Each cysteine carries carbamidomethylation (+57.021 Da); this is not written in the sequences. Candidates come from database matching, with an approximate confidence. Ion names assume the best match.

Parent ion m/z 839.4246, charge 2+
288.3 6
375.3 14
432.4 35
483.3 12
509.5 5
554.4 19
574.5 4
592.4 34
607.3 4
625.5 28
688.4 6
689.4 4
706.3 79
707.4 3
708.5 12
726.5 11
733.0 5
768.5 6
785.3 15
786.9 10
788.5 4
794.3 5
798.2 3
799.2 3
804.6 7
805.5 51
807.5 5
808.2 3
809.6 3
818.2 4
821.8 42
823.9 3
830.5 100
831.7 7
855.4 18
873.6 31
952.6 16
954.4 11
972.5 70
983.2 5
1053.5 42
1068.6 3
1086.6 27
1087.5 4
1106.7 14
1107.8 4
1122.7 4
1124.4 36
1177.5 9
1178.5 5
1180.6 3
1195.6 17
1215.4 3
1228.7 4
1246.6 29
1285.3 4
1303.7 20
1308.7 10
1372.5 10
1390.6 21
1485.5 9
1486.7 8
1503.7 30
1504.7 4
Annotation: 830.5 prec-H2O++ | 706.3 y6+ | 972.5 b11+ | 805.5 y7+ | 1053.5 y9+ | 1124.4 y10+ | 432.4 y4+ | 592.4 y5+ | 873.6 b10+ | 1503.7 b16+ | 1246.6 b13+ | 625.5 b8+ | 1086.6 b12+ | 1390.6 b15+ | 1303.7 b14+ | 554.4 b7+ | 855.4 b10-H2O+ | 1195.6 y11+ | 952.6 y8+ | 375.3 y3+ | 483.3 b6+ | 708.5 b9-H2O+ | 726.5 b9+ | 954.4 b11-H2O+ | 1372.5 b15-H2O+ | 1308.7 y12+ | 1177.5 y11-H2O+ | 288.3 y2+ | 688.4 y6-H2O+ | 768.5 y15++ | 733.0 y14++ | 607.3 b8-H2O+ | 1504.7 b16+ 13C | 788.5 y7-NH3+ | 1228.7 b13-H2O+ | 1087.5 b12+ 13C | 1068.6 b12-H2O+ | 707.4 y6+ 13C
Putative peptide: AAAGVLAATM(ox)VNCGSLR
How sure: 0.99
Competing matches: n/a
Modified residues: oxidation on M10 | Elemental formula: C68H120N22O23S2 | Calculated mass: 1676.8338 Da | Specificity: one end was not made by the enzyme | Order not fixed by the main ion series: G4-V5

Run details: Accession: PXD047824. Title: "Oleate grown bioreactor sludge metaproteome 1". Shotgun metaproteomics and 16S rRNA gene sequencing were used to identify pathways and key microorganisms in anaerobic conversion of long-chain fatty acids by bioreactor sludge communities. Communities degrading saturated (stearate) and unsaturated (oleate) fatty acids were compared; this dataset holds gel fractions of the oleate-grown sludge. The digestion used trypsin. The experiment used CID for fragmentation. The fragment scans are low resolution (about ±0.5 m/z).